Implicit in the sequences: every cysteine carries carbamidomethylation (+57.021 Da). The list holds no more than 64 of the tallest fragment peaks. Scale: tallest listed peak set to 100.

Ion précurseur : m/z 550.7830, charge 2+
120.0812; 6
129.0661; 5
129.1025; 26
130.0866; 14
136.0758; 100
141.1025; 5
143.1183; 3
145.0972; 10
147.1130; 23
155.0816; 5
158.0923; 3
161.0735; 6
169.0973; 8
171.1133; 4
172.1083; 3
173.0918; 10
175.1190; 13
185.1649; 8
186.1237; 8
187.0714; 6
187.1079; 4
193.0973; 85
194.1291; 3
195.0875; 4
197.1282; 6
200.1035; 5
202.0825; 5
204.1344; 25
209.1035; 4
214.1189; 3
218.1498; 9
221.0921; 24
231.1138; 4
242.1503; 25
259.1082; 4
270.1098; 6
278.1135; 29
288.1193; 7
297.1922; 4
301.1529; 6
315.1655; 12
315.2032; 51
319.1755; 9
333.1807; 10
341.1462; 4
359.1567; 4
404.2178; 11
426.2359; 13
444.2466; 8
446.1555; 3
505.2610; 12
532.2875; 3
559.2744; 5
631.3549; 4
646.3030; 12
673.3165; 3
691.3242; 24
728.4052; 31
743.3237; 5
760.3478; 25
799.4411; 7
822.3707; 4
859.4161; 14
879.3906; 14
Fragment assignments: y1 147.1130, y2 218.1498, y3 315.2032, y4 444.2466, y5 559.2744, y6 646.3030, y7 760.3478, y8 859.4161, b2 129.0661, b3 242.1503, y1-H2O 129.1025, y1-NH3 130.0866, y3-H2O 297.1922, y4-H2O 426.2359, y7-NH3 743.3237, VNS internal 301.1529, NSDE internal 446.1555
Proposed sequence: AGLVNSDEPAK (confidence 99%)
Theoretical neutral mass: 1099.5510 Da
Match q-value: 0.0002
Protein: Leucine--tRNA ligase (leuS, B4EV14)
Residues: 551-561
Protein's organism: Proteus mirabilis

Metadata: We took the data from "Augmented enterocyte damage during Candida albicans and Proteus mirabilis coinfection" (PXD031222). Species in the dataset: Candida albicans and Proteus mirabilis HI4320. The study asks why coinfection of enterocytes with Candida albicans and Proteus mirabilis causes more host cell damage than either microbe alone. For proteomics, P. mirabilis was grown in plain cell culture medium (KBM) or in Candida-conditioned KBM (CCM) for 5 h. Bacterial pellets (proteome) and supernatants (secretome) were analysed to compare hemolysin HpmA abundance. Conditions of this sample: strain: HI4320; medium: KBM cell culture medium; treatment: none (unconditioned medium); time: 5 h. The protease here was trypsin. The spectra were recorded on Q Exactive HF.